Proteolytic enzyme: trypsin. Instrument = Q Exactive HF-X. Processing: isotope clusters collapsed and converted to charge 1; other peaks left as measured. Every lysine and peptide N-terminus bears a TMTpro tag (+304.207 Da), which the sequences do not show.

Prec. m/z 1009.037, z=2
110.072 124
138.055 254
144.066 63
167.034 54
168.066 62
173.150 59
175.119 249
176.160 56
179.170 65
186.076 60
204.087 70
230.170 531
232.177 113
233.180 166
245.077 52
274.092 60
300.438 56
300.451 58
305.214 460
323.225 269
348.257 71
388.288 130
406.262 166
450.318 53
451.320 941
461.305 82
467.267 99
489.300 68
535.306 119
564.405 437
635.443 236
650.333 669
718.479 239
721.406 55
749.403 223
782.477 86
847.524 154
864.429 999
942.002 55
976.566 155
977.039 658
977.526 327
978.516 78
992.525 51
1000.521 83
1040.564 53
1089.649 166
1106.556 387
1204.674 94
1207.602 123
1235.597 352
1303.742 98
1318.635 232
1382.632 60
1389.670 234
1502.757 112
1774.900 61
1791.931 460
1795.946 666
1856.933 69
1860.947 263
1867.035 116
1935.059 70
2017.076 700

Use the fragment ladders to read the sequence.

The precursor at m/z 1009.037 with charge 2+ has a neutral mass of 2016.059 Da.

y series, read from the C-terminus, beginning at water plus a proton (19.018):
y1 451.320: +432.302 = K(+304.21)
y2 564.405: +113.085 = L/I
y3 635.443: +71.038 = A
y4 782.477: +147.034 = M(+15.99)
y6 1040.564: +258.087 = a mass that would fit E + E
What remains between the final y ion and the whole peptide (MH+)? 976.50 = unidentified residues

b series read N-terminus first; origin at a proton (1.007):
b1 406.262: +405.255 = T with the terminal +304.21
b2 535.306: +129.044 = E
b3 650.333: +115.027 = D
b4 749.403: +99.070 = V
b5 864.429: +115.026 = D
b7 1106.556: +242.127 = perhaps E + L/I (order unknown)
b8 1235.597: +129.041 = E
b9 1382.632: +147.035 = M(+15.99)
The whole peptide (MH+ - H2O) lies 616.42 above the last b ion, matching unidentified residues

Given the precursor mass, the b ion at 864.429 and the y ion at 1040.564 break bonds that are 113.08 apart: L/I
Given the precursor mass, the b ion at 1106.556 and the y ion at 1040.564 break bonds that are 129.05 apart: E

The peptide comes out as TEDVDIEEM(ox)ALK, calculated mass 2016.058 Da. Note that the steps do not separate L from I.

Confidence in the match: 0.99
Fragment matches: 864.429 b5, 451.320 y1, 2017.076 parent, 650.333 b3, 977.039 parent-64^2+, 305.214 tag ion, 564.405 y2, 1106.556 b7, 1235.597 b8, 718.479 y4-64, 635.443 y3, 1389.670 b10-64, 1318.635 b9-64, 749.403 b4, 1089.649 y7-64, 406.262 b1, 976.566 y6-64, 847.524 y5-64, 1207.602 a8, 535.306 b2, 1502.757 b11-64, 1303.742 y9-64, 1204.674 y8-64, 782.477 y4, 1000.521 parent-17^2+, 1382.632 b9, 721.406 a4, 1040.564 y6